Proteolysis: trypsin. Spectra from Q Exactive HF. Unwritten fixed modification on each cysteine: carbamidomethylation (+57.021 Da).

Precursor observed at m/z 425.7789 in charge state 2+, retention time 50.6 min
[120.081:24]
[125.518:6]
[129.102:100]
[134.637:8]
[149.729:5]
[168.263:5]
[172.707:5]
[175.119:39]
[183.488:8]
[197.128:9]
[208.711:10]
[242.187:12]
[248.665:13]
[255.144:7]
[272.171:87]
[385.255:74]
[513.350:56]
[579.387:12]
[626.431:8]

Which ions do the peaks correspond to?
175.119 -> y1 | 272.171 -> y2 | 385.255 -> y3 | 513.350 -> y4 | 626.431 -> y5 | 579.387 -> b5 | 255.144 -> y2-NH3 | 248.665 -> y4-NH3++ | 197.128 -> a2 | 242.187 -> internal-LK

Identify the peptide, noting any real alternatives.
#1 (-17.03)-QLLKLPR [0.99]

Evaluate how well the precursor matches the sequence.
We calculate m/z 425.7791, so the error is -0.4 ppm.

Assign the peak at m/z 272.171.
The peak at m/z 272.171 comes from y2, that is, the last 2 residues (PR), charge 1+.

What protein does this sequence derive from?
N-acetyltransferase 8 (NAT8, Q9UHE5), residues 35 to 41.